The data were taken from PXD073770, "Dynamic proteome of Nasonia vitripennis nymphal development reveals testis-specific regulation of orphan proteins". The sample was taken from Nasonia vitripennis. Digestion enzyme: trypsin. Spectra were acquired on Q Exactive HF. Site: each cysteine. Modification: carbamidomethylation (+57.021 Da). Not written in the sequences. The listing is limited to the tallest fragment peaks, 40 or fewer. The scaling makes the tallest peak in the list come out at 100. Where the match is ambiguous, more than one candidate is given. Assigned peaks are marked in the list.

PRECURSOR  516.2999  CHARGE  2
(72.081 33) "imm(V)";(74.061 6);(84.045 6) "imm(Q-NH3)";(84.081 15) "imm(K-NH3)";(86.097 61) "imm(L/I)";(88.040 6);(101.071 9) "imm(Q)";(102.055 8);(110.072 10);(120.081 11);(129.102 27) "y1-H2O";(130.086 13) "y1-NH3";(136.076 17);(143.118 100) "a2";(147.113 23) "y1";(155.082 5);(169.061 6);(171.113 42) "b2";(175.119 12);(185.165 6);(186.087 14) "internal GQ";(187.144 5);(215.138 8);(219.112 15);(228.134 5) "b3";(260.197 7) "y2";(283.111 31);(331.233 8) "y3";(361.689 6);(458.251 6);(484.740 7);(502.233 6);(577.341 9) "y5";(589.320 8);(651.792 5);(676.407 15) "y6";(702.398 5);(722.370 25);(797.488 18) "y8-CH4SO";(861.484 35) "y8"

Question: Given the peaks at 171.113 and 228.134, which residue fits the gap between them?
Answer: Difference 57.021, in line with glycine (G) (residue mass 57.021).

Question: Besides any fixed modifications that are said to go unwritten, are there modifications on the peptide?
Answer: Yes, record oxidation on M6.

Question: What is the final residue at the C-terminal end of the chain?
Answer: Lysine, written K.

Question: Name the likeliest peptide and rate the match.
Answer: AVGQVM[Oxidation]VALK
Match confidence: 99%

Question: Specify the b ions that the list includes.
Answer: b2 and b3.

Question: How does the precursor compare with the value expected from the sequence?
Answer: Calculated m/z 516.2995 implies an error of +0.7 ppm.

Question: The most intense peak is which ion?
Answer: The ion a2 accounts for m/z 143.118: the first 2 residues (AV), charge 1+, minus CO.